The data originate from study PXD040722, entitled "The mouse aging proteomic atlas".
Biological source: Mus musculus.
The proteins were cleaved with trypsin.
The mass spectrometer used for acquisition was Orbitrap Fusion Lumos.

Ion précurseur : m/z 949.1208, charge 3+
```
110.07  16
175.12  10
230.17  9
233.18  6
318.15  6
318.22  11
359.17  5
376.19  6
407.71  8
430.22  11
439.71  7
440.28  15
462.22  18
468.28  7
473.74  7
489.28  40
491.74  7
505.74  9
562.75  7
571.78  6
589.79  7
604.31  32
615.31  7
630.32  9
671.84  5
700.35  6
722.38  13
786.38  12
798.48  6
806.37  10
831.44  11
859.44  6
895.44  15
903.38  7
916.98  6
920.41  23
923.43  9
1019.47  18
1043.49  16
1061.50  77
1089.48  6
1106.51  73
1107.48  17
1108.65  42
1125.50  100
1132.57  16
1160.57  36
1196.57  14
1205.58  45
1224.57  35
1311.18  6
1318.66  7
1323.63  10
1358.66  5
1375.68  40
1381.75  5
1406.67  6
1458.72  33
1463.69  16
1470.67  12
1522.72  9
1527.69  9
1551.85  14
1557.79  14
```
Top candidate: [TMTpro]-YM[Oxidation]NGHSDVVM[Oxidation]GLVSVNSDDLNSR
Assignment confidence: very strong, 99%
Chemical formula: C111[13C]7H190N32[15N]2O43S2
Calculated mass: 2844.3343 Da
Mass error: +2.2 ppm
Explained intensity: 79%
Bond coverage: 19 of 22
Protein match: Cystathionine gamma-lyase (Cth, Q8VCN5)
Residues: 212-234
Protein's organism: Mus musculus
Measured neutral mass: 2844.341 Da
Stretches of unproven order: N3-G4, S17-D18, N21-S22
Assigned peaks:
```
110.07  16 <imm(H)>
175.12  10 <y1>
230.17  9 <?>
233.18  6 <?>
318.15  6 <int. M[Oxidation]GL>
318.22  11 <?>
359.17  5 <y3-NH3>
376.19  6 <y3>
407.71  8 <?>
430.22  11 <?>
439.71  7 <?>
440.28  15 <a1>
462.22  18 <b5++>
468.28  7 <b1>
473.74  7 <?>
489.28  40 <y4>
491.74  7 <?>
505.74  9 <b6++>
562.75  7 <?>
571.78  6 <?>
589.79  7 <?>
604.31  32 <y5>
615.31  7 <b2>
630.32  9 <?>
671.84  5 <?>
700.35  6 <?>
722.38  13 <b4-CH4SO>
786.38  12 <b4>
798.48  6 <?>
806.37  10 <y7>
831.44  11 <?>
859.44  6 <b5-CH4SO>
895.44  15 <a5>
903.38  7 <y8-NH3>
916.98  6 <?>
920.41  23 <y8>
923.43  9 <b5>
1019.47  18 <y9>
1043.49  16 <?>
1061.50  77 <b7-CH4SO>
1089.48  6 <y10-NH3>
1106.51  73 <y10>
1107.48  17 <b7-H2O>
1108.65  42 <?>
1125.50  100 <b7>
1132.57  16 <?>
1160.57  36 <b8-CH4SO>
1196.57  14 <a8>
1205.58  45 <y11>
1224.57  35 <b8>
1311.18  6 <?>
1318.66  7 <y12>
1323.63  10 <b9>
1358.66  5 <y13-NH3>
1375.68  40 <y13>
1381.75  5 <?>
1406.67  6 <b10-CH4SO>
1458.72  33 <y14-CH4SO>
1463.69  16 <b11-CH4SO>
1470.67  12 <b10>
1522.72  9 <y14>
1527.69  9 <b11>
1551.85  14 <?>
1557.79  14 <y15-CH4SO>
```